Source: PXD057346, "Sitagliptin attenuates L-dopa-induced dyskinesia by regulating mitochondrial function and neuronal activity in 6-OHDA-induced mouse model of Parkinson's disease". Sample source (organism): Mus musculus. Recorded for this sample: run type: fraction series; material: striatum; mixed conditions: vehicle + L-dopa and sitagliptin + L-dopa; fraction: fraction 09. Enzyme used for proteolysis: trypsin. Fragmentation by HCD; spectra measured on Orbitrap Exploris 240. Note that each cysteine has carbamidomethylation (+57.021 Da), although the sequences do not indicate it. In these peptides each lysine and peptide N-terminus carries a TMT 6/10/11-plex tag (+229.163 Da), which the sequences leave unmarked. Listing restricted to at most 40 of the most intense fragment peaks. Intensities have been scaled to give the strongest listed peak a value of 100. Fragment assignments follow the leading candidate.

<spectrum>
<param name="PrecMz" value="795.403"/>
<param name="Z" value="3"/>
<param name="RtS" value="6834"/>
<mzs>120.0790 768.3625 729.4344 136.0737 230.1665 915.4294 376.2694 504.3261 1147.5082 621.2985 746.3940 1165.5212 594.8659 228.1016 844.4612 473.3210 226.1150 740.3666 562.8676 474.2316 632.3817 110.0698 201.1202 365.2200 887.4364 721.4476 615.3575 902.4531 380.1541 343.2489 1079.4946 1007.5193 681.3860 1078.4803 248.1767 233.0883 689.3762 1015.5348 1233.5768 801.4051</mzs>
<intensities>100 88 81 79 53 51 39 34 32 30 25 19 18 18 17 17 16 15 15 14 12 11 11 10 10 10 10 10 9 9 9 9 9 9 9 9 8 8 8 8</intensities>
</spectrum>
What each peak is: 376.2694 (y1); 504.3261 (y2); 632.3817 (y3); 729.4344 (y4); 365.2200 (y4++); 844.4612 (y5); 1007.5193 (y6); 474.2316 (b2); 621.2985 (b3); 768.3625 (b4); 915.4294 (b5); 1078.4803 (b6); 1165.5212 (b7); 615.3575 (y3-NH3); 1147.5082 (b7-H2O); 740.3666 (a4); 887.4364 (a5); 201.1202 (int. SL); 226.1150 (int. PQ); 120.0790 (imm(F)); 136.0737 (imm(Y)); 230.1665 (cleaved tag)
Call: EDFFFYSLVYDPQQK, probability 0.99
Monoisotopic mass: 2383.2142 Da | Bond coverage: 12 of 14 | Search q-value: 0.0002 | Protein match: Metastasis-associated protein MTA1 (Mta1, Q8K4B0) | Measured neutral mass: 2383.187 Da